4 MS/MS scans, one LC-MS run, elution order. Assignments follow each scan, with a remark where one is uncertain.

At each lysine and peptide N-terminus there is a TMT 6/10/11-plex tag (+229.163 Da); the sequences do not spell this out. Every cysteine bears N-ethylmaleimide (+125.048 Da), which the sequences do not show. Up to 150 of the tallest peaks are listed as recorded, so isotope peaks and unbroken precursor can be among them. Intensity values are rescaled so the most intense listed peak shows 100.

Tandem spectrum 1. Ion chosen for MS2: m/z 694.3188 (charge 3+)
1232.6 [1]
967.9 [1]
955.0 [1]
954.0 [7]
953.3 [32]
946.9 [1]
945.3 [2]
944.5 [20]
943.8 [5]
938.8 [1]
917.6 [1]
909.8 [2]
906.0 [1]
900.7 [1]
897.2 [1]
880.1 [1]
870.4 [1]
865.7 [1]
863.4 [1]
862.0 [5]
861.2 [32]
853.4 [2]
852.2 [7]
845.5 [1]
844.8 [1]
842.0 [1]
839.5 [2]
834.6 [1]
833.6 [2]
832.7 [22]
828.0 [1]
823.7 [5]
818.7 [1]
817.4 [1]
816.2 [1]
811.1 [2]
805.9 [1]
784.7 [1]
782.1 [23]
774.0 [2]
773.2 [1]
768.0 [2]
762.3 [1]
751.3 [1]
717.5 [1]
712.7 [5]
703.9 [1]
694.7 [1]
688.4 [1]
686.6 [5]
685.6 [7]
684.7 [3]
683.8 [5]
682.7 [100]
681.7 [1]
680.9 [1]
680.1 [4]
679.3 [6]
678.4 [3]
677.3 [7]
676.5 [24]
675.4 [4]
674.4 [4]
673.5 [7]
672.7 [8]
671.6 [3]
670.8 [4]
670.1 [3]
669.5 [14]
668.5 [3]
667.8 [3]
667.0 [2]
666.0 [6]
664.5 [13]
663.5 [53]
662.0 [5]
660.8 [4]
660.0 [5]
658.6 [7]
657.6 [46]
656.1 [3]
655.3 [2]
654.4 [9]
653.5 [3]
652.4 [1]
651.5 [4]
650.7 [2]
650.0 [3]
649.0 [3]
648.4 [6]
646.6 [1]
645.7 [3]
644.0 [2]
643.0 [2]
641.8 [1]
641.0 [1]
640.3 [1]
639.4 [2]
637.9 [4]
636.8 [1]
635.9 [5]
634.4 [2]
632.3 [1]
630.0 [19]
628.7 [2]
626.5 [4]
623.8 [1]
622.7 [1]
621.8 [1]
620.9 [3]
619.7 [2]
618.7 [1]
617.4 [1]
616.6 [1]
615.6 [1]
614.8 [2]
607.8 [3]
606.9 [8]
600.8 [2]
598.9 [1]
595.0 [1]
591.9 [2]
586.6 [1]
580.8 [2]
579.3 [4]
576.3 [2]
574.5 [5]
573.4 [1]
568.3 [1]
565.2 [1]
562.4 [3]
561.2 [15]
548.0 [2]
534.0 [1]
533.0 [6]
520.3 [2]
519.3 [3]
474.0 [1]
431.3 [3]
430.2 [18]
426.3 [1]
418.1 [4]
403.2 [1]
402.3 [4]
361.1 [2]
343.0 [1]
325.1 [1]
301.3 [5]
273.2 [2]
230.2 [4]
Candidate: none found

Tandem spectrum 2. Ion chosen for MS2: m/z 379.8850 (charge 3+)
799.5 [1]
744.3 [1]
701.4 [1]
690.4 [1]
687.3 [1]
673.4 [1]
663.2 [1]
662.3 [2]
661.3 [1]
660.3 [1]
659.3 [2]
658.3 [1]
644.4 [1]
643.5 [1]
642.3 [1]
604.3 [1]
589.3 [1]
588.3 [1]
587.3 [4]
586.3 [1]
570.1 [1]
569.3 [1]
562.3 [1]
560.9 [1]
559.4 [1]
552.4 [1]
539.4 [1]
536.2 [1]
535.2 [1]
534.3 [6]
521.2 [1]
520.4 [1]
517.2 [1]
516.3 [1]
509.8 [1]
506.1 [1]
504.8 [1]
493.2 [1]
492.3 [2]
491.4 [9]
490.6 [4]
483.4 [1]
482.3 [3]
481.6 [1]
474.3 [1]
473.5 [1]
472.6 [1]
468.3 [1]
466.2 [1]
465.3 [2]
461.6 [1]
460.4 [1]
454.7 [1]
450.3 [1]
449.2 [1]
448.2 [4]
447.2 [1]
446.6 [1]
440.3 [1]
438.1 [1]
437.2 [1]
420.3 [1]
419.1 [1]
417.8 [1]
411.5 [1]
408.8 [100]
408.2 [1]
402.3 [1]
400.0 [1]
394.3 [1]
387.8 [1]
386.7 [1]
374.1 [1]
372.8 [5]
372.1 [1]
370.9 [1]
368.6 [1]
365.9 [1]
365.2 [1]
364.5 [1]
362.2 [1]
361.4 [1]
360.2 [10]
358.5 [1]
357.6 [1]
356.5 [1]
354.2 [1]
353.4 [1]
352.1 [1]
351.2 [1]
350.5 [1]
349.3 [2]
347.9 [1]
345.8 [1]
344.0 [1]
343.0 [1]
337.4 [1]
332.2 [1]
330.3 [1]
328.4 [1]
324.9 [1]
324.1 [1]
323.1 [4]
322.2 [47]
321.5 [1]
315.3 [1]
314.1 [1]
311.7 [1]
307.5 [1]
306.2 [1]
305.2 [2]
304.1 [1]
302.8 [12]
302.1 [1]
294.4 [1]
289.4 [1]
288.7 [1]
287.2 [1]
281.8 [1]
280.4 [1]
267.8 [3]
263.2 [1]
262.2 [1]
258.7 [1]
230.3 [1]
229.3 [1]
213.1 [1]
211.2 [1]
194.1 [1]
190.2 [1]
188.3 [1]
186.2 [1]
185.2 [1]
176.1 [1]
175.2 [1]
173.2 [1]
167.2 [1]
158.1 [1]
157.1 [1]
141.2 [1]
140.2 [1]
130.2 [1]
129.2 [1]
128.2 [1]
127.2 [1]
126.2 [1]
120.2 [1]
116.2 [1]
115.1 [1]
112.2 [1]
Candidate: FARPDFR
Confidence: 90%
Precursor error: +3.3 ppm | Organism: Mus musculus
Fragment assignments:
b5++: 408.8
y2: 322.2
b3++: 302.8
y4: 534.3
b2: 448.2
b3-NH3: 587.3
y4++: 267.8
b6++: 482.3
y4 M+1: 535.2
b2 M+1: 449.2
b3-NH3 M+1: 588.3

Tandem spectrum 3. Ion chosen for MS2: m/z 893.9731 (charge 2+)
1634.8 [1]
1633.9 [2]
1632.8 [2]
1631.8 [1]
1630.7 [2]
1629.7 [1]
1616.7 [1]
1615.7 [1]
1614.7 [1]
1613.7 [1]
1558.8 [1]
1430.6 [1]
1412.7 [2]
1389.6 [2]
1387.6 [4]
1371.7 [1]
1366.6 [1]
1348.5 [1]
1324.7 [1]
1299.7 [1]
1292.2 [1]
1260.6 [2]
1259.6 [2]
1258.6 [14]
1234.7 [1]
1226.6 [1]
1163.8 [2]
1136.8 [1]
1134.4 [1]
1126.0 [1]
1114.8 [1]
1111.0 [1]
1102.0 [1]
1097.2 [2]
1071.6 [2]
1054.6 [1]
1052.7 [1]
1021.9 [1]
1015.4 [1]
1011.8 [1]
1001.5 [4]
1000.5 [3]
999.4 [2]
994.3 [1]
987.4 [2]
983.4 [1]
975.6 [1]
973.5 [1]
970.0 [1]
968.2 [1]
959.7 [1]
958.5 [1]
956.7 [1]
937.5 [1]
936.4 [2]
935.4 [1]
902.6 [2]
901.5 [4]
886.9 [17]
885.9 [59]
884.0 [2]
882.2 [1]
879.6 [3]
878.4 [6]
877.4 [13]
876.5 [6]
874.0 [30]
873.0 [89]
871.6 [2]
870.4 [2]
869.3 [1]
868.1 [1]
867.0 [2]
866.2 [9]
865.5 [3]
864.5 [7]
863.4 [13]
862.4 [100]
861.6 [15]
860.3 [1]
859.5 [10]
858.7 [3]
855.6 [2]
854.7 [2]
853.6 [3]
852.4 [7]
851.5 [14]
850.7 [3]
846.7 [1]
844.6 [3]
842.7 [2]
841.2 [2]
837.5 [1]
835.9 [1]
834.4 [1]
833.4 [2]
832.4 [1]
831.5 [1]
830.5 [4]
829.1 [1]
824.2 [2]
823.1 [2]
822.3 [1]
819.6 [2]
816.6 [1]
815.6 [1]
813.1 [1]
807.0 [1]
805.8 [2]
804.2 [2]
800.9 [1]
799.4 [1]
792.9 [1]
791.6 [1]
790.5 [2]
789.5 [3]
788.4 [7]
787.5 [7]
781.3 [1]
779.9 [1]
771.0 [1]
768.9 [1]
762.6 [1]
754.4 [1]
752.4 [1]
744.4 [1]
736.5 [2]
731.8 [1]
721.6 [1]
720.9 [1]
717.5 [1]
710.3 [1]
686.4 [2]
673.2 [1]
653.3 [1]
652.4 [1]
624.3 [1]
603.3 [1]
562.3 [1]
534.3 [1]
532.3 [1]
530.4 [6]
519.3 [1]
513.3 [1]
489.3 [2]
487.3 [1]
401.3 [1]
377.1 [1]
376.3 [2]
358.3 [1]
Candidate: no reliable match

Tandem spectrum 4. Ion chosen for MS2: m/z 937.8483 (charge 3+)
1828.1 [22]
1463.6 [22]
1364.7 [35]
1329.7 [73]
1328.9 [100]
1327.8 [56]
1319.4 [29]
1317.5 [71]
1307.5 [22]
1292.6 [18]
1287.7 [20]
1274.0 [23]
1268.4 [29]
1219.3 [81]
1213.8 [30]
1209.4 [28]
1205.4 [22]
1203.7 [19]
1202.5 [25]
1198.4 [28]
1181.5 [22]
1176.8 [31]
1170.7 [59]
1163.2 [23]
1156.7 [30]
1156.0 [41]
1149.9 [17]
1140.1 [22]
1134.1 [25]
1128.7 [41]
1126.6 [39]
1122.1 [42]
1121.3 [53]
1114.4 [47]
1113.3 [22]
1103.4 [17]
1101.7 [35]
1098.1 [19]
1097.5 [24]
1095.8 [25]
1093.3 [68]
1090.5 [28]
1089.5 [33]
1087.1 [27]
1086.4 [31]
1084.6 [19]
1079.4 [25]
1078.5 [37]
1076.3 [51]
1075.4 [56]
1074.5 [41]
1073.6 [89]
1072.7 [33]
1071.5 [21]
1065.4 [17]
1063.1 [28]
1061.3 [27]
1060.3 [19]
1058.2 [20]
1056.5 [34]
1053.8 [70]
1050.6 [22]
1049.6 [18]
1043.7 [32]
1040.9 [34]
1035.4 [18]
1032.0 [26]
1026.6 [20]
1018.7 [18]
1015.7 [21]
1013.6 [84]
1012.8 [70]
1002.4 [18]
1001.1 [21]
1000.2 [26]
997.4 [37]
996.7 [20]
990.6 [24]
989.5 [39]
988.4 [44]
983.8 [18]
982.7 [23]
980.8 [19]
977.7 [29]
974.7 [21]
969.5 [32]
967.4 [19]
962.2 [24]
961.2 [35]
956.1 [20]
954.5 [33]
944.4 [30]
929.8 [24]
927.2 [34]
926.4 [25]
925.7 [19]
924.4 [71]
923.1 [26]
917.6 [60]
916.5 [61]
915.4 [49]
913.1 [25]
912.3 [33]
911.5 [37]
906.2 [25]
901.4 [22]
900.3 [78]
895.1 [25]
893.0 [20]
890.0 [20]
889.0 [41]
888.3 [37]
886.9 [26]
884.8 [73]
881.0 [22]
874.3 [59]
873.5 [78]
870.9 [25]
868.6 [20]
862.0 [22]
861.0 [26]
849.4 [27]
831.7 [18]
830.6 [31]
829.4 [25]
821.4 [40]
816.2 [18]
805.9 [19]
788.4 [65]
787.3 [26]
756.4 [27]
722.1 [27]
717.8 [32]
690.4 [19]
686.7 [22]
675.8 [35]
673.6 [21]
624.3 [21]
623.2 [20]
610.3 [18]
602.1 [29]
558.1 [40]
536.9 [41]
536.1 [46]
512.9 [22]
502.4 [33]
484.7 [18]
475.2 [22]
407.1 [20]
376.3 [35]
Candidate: unidentified

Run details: Species: Mus musculus. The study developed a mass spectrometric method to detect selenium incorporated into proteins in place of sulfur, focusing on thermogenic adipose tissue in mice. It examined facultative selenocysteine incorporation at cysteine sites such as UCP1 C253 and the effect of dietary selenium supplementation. Digested with trypsin. Instrument and fragmentation method: LTQ Orbitrap Velos, CID. Fragment tolerance: 0.5 m/z.